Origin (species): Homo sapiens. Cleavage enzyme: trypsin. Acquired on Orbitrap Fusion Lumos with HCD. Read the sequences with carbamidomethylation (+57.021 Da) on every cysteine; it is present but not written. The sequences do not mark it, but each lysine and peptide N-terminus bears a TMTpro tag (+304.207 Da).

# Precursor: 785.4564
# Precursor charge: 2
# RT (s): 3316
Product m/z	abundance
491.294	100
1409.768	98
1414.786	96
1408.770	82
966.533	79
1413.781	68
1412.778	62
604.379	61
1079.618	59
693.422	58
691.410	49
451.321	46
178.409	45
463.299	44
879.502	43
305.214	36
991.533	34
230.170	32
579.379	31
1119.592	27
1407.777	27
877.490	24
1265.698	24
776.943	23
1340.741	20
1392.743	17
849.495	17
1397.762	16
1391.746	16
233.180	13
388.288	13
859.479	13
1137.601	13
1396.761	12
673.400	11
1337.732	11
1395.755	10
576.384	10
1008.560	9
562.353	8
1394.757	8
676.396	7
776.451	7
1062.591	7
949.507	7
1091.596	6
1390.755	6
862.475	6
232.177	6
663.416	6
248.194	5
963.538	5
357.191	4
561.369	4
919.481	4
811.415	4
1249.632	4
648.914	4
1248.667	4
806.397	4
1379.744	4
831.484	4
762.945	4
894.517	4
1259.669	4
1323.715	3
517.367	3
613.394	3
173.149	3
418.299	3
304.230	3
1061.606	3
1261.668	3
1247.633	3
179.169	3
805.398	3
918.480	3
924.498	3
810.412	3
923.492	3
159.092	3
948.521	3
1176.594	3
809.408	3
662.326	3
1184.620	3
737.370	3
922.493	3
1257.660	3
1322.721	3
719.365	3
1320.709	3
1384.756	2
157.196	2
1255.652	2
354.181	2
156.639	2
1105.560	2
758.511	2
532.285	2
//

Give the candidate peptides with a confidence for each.
WLSWNQK (prob. 0.99)

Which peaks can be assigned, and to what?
{"immonium W": 159.09, "cleaved tag": 305.21, "y1": 451.32, "a1": 463.30, "b1": 491.29, "y2-H2O": 561.37, "y2-NH3": 562.35, "a2": 576.38, "y2": 579.38, "b2": 604.38, "a3": 663.42, "b3-H2O": 673.40, "y3-NH3": 676.40, "b3": 691.41, "y3": 693.42, "p-H2O++": 776.45, "p-NH3++": 776.94, "a4": 849.50, "b4-H2O": 859.48, "y4-NH3": 862.48, "b4": 877.49, "y4": 879.50, "y5-H2O": 948.52, "y5-NH3": 949.51, "a5": 963.54, "y5": 966.53, "b5": 991.53, "y6-H2O": 1061.61, "y6-NH3": 1062.59, "y6": 1079.62, "a6": 1091.60, "b6": 1119.59}

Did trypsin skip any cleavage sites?
None.